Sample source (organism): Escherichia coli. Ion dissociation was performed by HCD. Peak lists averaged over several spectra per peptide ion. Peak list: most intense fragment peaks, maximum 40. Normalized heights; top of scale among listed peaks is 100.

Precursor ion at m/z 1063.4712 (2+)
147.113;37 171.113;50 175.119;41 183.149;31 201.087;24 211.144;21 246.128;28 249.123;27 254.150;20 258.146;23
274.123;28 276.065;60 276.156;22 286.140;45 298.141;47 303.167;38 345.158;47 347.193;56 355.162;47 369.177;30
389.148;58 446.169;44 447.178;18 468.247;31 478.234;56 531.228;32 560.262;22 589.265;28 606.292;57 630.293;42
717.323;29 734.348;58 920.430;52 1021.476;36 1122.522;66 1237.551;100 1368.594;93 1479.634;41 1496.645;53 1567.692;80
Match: AVDC(cam)LAQMDTTWQQMAEK [0.99]
Modifications: carbamidomethylation on C4
Molecular formula: C88H140N24O31S3
Bond coverage: 16 of 17
Stretches of unproven order: A1-V2
Labelled peaks:
147.11 → y1
171.11 → b2
201.09 → AE internal
246.13 → C(cam)L-CO internal
258.15 → a3
274.12 → C(cam)L internal
276.07 → DC(cam) internal
276.16 → y2
286.14 → b3
345.16 → C(cam)LA internal
347.19 → y3
389.15 → DC(cam)L internal
446.17 → b4
447.18 → b4 isotope
478.23 → y4
589.27 → y5-NH3
606.29 → y5
630.29 → b6
717.32 → y6-NH3
734.35 → y6
920.43 → y7
1021.48 → y8
1122.52 → y9
1237.55 → y10
1368.59 → y11
1479.63 → y12-NH3
1496.65 → y12
1567.69 → y13